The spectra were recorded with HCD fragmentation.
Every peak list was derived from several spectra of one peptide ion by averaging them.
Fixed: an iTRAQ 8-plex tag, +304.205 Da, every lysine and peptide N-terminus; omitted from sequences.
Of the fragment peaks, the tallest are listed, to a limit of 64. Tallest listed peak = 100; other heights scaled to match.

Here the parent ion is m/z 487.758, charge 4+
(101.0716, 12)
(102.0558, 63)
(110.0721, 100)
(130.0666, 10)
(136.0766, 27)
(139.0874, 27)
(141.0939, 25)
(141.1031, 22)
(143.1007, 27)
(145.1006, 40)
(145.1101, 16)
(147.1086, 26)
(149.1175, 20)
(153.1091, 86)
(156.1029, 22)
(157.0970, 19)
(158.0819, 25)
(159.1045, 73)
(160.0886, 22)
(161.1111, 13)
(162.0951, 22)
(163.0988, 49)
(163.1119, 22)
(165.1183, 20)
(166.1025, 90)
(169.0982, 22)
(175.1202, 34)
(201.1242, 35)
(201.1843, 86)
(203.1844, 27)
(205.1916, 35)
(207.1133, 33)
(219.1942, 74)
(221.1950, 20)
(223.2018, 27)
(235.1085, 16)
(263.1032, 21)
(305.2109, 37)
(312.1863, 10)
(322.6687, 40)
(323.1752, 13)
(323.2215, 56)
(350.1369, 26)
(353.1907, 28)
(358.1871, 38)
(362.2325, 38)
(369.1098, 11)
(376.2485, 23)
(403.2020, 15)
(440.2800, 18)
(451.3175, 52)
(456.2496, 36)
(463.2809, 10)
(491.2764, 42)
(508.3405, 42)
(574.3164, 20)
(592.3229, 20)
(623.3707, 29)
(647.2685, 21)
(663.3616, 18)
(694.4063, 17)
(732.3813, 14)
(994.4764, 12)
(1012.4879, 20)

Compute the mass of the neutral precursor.
The m/z less the proton mass (1.00728), all multiplied by 4, is 1947.003 Da.

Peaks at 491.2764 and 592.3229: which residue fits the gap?
They sit 101.0465 apart, and that matches threonine (T) (residue mass 101.0477).

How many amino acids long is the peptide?
It contains 13 residues.

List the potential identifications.
GETASFDIEAN[Deamidated]GK (confidence 0.99)

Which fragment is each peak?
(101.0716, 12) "unknown"
(102.0558, 63) "imm(E)"
(110.0721, 100) "unknown"
(130.0666, 10) "unknown"
(136.0766, 27) "unknown"
(139.0874, 27) "unknown"
(141.0939, 25) "unknown"
(141.1031, 22) "unknown"
(143.1007, 27) "unknown"
(145.1006, 40) "unknown"
(145.1101, 16) "unknown"
(147.1086, 26) "unknown"
(149.1175, 20) "unknown"
(153.1091, 86) "unknown"
(156.1029, 22) "unknown"
(157.0970, 19) "unknown"
(158.0819, 25) "unknown"
(159.1045, 73) "unknown"
(160.0886, 22) "unknown"
(161.1111, 13) "unknown"
(162.0951, 22) "unknown"
(163.0988, 49) "unknown"
(163.1119, 22) "unknown"
(165.1183, 20) "unknown"
(166.1025, 90) "unknown"
(169.0982, 22) "unknown"
(175.1202, 34) "unknown"
(201.1242, 35) "unknown"
(201.1843, 86) "unknown"
(203.1844, 27) "unknown"
(205.1916, 35) "unknown"
(207.1133, 33) "unknown"
(219.1942, 74) "unknown"
(221.1950, 20) "unknown"
(223.2018, 27) "unknown"
(235.1085, 16) "unknown"
(263.1032, 21) "unknown"
(305.2109, 37) "cleaved tag"
(312.1863, 10) "y3++"
(322.6687, 40) "unknown"
(323.1752, 13) "unknown"
(323.2215, 56) "unknown"
(350.1369, 26) "unknown"
(353.1907, 28) "unknown"
(358.1871, 38) "unknown"
(362.2325, 38) "b1"
(369.1098, 11) "unknown"
(376.2485, 23) "unknown"
(403.2020, 15) "unknown"
(440.2800, 18) "unknown"
(451.3175, 52) "y1"
(456.2496, 36) "unknown"
(463.2809, 10) "a2"
(491.2764, 42) "b2"
(508.3405, 42) "y2"
(574.3164, 20) "b3-H2O"
(592.3229, 20) "b3"
(623.3707, 29) "y3"
(647.2685, 21) "unknown"
(663.3616, 18) "b4"
(694.4063, 17) "y4"
(732.3813, 14) "b5-H2O"
(994.4764, 12) "b7-H2O"
(1012.4879, 20) "b7"

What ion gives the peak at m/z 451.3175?
m/z 451.3175 is due to y1, that is, the last residue (K), charge 1+.

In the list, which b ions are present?
b1, b2, b3, b4 and b7.

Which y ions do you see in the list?
y1, y2, y3 and y4.